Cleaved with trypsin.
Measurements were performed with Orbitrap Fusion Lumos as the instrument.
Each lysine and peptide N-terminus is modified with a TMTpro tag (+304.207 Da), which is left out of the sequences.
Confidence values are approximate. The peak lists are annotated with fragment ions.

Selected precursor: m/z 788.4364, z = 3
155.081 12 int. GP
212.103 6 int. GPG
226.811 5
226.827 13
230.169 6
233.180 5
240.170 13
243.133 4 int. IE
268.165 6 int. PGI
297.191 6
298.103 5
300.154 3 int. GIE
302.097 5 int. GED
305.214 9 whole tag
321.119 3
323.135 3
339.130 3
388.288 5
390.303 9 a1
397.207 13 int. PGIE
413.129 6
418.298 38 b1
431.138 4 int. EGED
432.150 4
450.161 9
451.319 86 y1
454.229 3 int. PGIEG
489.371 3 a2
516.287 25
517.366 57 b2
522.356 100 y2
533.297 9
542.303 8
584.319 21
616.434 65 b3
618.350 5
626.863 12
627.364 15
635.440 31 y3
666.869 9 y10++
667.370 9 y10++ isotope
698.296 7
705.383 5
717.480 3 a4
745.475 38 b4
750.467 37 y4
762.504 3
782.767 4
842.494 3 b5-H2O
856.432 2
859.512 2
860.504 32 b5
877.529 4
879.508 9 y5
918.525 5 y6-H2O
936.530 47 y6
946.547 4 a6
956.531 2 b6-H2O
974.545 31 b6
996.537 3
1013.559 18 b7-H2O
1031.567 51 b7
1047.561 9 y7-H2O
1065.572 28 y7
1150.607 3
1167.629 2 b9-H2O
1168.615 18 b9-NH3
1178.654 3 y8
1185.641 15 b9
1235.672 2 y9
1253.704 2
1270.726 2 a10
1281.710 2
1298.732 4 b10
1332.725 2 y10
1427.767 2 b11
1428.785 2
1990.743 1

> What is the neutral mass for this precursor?
Mass (neutral) 2362.287 Da, computed as (m/z − 1.00728) × 3.

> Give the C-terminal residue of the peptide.
K = lysine.

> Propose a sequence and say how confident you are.
IVVEDNGPGIEGEDLAK (almost certain, 99%)

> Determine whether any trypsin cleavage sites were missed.
No, none.

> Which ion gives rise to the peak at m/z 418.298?
For m/z 418.298, the assignment is b1: the first residue (I), charge 1+.